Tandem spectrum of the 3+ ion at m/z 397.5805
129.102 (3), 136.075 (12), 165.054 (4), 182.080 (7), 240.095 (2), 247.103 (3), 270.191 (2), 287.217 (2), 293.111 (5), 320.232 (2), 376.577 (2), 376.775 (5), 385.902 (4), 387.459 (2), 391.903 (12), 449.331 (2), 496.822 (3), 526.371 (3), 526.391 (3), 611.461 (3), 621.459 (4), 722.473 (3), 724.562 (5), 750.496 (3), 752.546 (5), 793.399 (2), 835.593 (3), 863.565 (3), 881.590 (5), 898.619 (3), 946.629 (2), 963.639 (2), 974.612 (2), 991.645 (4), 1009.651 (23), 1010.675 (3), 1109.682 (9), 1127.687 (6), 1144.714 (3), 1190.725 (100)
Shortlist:
1. RLKKLIEQY (almost certain, 99%)
Theoretical neutral mass: 1189.7183 Da
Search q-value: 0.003
Organism: Homo sapiens
Measured neutral mass: 1189.720 Da
What each peak is:
136.08,Y immonium
182.08,y1
270.19,b2
293.11,y2-17
320.23,b5(2+)
376.78,b6(2+)
391.90,precursor-17(3+)
496.82,b8-17(2+)
526.39,b4
621.46,b5-18
724.56,a6
752.55,b6
863.57,b7-18
881.59,b7
991.65,b8-18
1009.65,b8
1190.73,precursor

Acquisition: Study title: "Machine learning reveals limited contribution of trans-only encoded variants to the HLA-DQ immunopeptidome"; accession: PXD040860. Derived from Homo sapiens. A protease was not used on the sample before the peptides were measured. Spectra from TripleTOF 5600.